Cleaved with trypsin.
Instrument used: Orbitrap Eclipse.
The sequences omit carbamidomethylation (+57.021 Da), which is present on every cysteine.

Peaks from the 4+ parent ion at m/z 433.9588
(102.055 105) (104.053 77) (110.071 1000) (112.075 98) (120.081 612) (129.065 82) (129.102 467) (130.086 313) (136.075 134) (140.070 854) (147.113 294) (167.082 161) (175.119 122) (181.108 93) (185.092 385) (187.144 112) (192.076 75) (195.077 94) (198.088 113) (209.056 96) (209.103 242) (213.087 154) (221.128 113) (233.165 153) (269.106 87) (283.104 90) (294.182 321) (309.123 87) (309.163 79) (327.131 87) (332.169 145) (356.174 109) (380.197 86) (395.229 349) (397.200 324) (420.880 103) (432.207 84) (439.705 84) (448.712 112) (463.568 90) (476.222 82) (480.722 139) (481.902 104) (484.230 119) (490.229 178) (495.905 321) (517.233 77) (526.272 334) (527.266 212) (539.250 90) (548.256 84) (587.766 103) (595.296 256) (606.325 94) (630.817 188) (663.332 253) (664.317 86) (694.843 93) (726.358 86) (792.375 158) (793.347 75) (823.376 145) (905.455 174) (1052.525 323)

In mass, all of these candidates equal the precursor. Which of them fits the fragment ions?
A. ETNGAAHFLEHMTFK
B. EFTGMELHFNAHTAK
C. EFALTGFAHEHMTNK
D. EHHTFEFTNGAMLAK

The peptide is ETNGAAHFLEHMTFK (A). Ion types: b and y; matched: 15 for A, 2 for B, 3 for C and 1 for D.

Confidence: near certain
Peak assignments: {"147.113": "y1+", "294.182": "y2+", "395.229": "y3+", "526.272": "y4+", "663.332": "y5+", "332.169": "y5++", "792.375": "y6+", "905.455": "y7+", "1052.525": "y8+", "595.296": "y9++", "397.200": "y9+++", "630.817": "y10++", "420.880": "y10+++", "694.843": "y12++", "463.568": "y12+++", "129.102": "y1-H2O+", "130.086": "y1-NH3+", "213.087": "b2-H2O+", "327.131": "b3-H2O+", "102.055": "a1+", "129.065": "internal-GA", "181.108": "internal-AH-CO", "209.103": "internal-AH", "269.106": "internal-HM", "356.174": "internal-AHF", "380.197": "internal-LEH", "527.266": "internal-HFLE", "104.053": "imm M", "110.071": "imm H", "120.081": "imm F"}